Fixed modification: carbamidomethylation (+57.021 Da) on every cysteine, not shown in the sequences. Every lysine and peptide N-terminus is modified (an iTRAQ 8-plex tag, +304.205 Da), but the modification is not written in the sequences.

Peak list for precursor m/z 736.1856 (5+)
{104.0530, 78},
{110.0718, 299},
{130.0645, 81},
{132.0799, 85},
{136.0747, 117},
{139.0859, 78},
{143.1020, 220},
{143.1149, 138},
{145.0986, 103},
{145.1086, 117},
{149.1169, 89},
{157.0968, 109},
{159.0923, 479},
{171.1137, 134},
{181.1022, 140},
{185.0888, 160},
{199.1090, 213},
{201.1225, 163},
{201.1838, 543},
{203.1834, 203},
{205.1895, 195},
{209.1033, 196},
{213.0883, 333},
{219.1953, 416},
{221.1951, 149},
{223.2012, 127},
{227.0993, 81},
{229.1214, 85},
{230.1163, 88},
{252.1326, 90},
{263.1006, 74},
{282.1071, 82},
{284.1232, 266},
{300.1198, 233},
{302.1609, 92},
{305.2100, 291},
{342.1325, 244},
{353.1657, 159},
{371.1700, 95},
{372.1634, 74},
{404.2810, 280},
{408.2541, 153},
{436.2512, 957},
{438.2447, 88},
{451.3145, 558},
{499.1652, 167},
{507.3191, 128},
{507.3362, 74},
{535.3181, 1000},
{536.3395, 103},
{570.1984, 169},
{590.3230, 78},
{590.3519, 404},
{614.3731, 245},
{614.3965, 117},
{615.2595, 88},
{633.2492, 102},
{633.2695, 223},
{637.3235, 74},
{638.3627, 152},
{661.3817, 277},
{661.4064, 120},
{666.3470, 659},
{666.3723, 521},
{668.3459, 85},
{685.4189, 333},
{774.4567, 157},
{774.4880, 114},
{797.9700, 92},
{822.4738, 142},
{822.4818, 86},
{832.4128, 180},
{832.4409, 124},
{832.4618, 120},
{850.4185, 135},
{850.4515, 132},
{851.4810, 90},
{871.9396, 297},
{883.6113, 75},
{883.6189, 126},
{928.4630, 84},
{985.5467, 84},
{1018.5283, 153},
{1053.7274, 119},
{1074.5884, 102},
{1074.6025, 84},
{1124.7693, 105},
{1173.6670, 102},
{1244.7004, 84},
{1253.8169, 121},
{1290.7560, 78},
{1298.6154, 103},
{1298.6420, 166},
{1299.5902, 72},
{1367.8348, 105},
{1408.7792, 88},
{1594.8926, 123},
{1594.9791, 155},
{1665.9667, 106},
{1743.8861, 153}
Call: MVMPSWFDLMGLSPDAPEDEAGIKK, 99%
Theoretical neutral mass: 3675.9119 Da | Mass error: -5.5 ppm | Neutral mass: 3675.892 Da | Residues whose order the peaks leave open: P4-S5, W6-D8, L9-D15, P17-D19, G22-I23
What each peak is: imm(M) at 104.05, imm(W) at 159.09, internal SPD-18 at 282.11, internal PDA at 284.12, internal SPD at 300.12, internal PED at 342.13, internal PSW at 371.17, a1 at 408.25, b1 at 436.25, y1 at 451.31, a2 at 507.32, b2 at 535.32, internal PSWFD at 633.27, a3 at 638.36, b3 at 666.37, y9^2+ at 797.97, b5-18 at 832.44, b5 at 850.45, y2 at 883.62, b6-18 at 1018.53, y4 at 1053.73, y5 at 1124.77, y6 at 1253.82, b8 at 1298.62, y10 at 1665.97

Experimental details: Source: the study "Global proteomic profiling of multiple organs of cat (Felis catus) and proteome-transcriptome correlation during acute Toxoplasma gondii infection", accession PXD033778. Species: Felis catus. Recorded for this sample: time: 7 days post-infection. Enzymatic digestion was performed using trypsin. Source instrument: TripleTOF 5600.